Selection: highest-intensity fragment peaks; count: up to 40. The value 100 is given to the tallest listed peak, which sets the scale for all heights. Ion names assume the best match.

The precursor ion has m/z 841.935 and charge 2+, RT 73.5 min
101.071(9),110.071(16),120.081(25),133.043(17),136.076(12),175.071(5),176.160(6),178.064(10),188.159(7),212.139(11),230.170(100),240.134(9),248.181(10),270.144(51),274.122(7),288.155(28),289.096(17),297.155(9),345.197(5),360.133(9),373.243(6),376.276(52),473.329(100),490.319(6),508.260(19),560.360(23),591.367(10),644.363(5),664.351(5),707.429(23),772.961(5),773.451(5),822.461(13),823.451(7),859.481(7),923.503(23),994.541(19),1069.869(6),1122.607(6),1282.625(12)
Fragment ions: y1 +K[TMT6plex] (376.276) | y2 +P (473.329) | y3 +S (560.360) | y4 +F (707.429) | y5 +D (822.461) | y6 +T (923.503) | y7 +A (994.541) | y8 +Q (1122.607) | y9 +C[Carbamidomethyl] (1282.625) | b2 +SS (175.071) | b3 +L (288.155) | b3-H2O (270.144) | int. IC[Carbamidomethyl] (274.122) | int. C[Carbamidomethyl]Q (289.096) | int. C[Carbamidomethyl]QA (360.133) | imm. Q (101.071) | imm. F (120.081) | imm. C(cam) (133.043) | intact tag (230.170)
Proposed peptide: SSLIC[Carbamidomethyl]QATDFSPK[TMT6plex] (0.99)
Modified residues: carbamidomethylation on C5 and a TMT 6/10/11-plex tag on K13
Formula: C70[13C]4H120N17[15N]O24S
Intensity explained: 75%
Backbone bonds with an ion: 11 of 12
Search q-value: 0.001
Precursor neutral mass: 1681.855 Da

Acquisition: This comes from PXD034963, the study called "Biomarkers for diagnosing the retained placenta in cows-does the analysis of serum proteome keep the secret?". Origin (species): Bos taurus. Experimental condition: material: serum; time: 12-24 h after calving; mixed groups: retained placenta and physiologic puerperium samples plus pooled internal standard. Proteolytic enzyme: trypsin. What were the spectra measured on? Q Exactive.